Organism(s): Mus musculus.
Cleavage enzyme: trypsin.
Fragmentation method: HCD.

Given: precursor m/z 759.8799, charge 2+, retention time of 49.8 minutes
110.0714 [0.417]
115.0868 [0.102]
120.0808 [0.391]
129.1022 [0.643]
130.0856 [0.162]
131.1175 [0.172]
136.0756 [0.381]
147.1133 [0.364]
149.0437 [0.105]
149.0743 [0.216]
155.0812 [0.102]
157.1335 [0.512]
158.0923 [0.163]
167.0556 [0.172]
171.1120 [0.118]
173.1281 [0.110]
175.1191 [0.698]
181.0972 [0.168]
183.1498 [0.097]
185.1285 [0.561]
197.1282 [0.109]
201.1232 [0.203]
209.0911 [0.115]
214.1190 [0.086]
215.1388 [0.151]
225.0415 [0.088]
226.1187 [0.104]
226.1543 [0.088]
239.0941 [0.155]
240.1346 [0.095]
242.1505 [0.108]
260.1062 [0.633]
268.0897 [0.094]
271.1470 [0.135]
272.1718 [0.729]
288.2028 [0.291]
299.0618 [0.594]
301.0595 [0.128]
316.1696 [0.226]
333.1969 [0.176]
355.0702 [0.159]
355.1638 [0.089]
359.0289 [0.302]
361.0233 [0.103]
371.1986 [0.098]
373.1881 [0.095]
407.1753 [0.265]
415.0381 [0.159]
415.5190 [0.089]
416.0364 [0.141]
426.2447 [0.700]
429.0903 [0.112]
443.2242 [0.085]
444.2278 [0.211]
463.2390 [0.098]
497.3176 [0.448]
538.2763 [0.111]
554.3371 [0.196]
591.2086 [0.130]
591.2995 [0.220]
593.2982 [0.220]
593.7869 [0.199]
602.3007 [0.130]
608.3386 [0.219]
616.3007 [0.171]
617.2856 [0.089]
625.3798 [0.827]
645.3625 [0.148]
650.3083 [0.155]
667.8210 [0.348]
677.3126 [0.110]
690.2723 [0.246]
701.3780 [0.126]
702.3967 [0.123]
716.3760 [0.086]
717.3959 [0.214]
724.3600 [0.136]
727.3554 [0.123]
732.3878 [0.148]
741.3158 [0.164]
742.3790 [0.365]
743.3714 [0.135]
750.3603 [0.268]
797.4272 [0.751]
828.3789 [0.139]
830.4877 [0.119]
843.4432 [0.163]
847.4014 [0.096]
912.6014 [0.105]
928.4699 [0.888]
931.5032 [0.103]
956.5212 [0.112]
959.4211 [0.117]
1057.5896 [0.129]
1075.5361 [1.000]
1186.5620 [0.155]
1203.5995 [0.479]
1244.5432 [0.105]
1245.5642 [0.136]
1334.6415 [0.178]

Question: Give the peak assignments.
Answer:
imm(F): 120.08
a2: 157.13
y1-NH3: 158.09
y1: 175.12
b2: 185.13
int(QP): 226.12
int(PK): 226.15
int(MQ): 260.11
y2: 272.17
b3: 316.17
int(LMQ): 373.19
int(MQF): 407.18
b4: 444.23
y4: 497.32
y9 2+: 538.28
b5: 591.30
y10-H2O 2+: 593.30
y10-NH3 2+: 593.79
y10 2+: 602.30
y5: 625.38
y11 2+: 667.82
y12 2+: 724.36
y7: 797.43
y8: 928.47
y9: 1075.54
y10-NH3: 1186.56
y10: 1203.60
y11: 1334.64

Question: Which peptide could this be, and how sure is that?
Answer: ALMQFMGDQPKPR (secure)

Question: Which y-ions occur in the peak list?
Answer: y1, y2, y4, y5, y7, y8, y9, y10, y11 and y12.

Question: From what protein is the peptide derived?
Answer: Myosin XVB (Myo15b, I7HPW8), residues 2608 to 2620.

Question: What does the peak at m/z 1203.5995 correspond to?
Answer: Peak m/z 1203.5995 -> y10: the last 10 residues (QFMGDQPKPR), charge 1+.